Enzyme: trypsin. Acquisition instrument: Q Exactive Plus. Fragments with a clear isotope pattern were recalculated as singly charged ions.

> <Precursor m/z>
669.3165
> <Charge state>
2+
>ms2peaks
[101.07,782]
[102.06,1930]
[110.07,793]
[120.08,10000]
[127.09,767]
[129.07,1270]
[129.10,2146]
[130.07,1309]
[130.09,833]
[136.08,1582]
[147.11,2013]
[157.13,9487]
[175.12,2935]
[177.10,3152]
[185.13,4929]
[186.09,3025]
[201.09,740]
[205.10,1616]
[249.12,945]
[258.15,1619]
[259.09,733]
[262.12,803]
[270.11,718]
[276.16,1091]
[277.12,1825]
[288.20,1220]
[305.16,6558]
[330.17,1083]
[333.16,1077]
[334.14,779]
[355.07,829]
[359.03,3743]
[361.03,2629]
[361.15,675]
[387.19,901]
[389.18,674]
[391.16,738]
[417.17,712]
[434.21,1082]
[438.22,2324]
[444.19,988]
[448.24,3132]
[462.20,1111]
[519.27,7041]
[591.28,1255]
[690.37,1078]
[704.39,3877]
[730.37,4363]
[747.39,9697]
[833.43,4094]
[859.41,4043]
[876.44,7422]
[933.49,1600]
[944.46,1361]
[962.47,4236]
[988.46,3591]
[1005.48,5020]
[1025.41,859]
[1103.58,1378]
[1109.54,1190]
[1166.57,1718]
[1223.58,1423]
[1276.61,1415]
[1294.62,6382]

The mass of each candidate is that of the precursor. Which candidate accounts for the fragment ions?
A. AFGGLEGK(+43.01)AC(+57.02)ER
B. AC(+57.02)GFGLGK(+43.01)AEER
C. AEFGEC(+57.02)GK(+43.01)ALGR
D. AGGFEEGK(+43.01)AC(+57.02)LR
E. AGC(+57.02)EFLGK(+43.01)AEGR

Answer: D
Matched b and y ions by option: 3 for A, 1 for B, 2 for C, 12 for D and 2 for E.

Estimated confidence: 90%
What each peak is: 101.07 = a2, 102.06 = imm(E), 120.08 = imm(F), 129.07 = b2, 175.12 = y1, 177.10 = int. GF-CO, 186.09 = b3, 205.10 = int. GF, 249.12 = int. FE-CO, 259.09 = int. EE, 262.12 = int. GGF, 277.12 = int. FE, 288.20 = y2, 305.16 = a4, 333.16 = b4, 391.16 = int. GGFE, 434.21 = a5, 444.19 = b5-H2O, 448.24 = y3, 462.20 = b5, 519.27 = y4, 690.37 = y5, 730.37 = y6-NH3, 747.39 = y6, 859.41 = y7-NH3, 876.44 = y7, 988.46 = y8-NH3, 1005.48 = y8